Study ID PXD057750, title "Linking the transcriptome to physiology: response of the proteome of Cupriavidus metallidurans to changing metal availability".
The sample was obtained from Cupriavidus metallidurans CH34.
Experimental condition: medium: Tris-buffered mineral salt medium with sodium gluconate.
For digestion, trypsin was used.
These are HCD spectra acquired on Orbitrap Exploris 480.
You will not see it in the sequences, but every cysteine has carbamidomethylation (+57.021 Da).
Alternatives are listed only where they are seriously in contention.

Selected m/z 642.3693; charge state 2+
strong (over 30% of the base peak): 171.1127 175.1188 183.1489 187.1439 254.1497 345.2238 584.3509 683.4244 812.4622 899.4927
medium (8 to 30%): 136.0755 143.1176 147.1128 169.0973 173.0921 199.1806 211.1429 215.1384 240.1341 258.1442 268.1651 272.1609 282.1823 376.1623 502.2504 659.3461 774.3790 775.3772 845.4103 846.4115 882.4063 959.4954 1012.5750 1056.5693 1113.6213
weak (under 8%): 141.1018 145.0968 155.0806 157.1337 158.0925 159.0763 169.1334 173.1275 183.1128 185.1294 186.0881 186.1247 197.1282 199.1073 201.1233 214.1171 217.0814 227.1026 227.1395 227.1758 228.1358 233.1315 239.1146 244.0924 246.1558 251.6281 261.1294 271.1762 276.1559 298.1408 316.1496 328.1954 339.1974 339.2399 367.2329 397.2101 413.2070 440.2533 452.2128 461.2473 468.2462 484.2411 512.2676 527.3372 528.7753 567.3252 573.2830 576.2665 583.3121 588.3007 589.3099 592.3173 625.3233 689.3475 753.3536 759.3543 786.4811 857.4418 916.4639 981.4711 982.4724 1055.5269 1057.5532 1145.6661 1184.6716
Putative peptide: VATLSEVPAAVAR
Conf.: 99%
Chemical formula: C56H98N16O18
Monoisotopic mass: 1282.7245 Da
Mass error: -0.4 ppm
Matched intensity: 57%
Bonds covered: 10 of 12
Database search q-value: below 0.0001
From protein: LUD domain-containing protein (Rmet_2448, Q1LKK1)
Annotation: {"int(PA-CO)": 141.1018, "a2": 143.1176, "int(AT-CO)": 145.0968, "int(AT-H2O)": 155.0806, "y1-NH3": 158.0925, "int(PA)": 169.0973, "int(VP-CO)": 169.1334, "b2": 171.1127, "int(AT)": 173.0921, "int(LS-CO)": 173.1275, "y1": 175.1188, "int(LS-H2O)": 183.1128, "int(TL-CO)": 187.1439, "int(VP)": 197.1282, "int(LS)": 201.1233, "int(TL)": 215.1384, "int(SE)": 217.0814, "int(PAA)": 240.1341, "y2": 246.1558, "b3-H2O": 254.1497, "int(VPA)": 268.1651, "b3": 272.1609, "int(SEV-H2O)": 298.1408, "int(SEV)": 316.1496, "y3-NH3": 328.1954, "y3": 345.2238, "b4-H2O": 367.2329, "int(EVPA)": 397.2101, "y6-NH3": 567.3252, "b6-H2O": 583.3121, "y6": 584.3509, "y7": 683.4244, "y8": 812.4622, "y9": 899.4927, "y10": 1012.5750, "y11": 1113.6213, "y12": 1184.6716}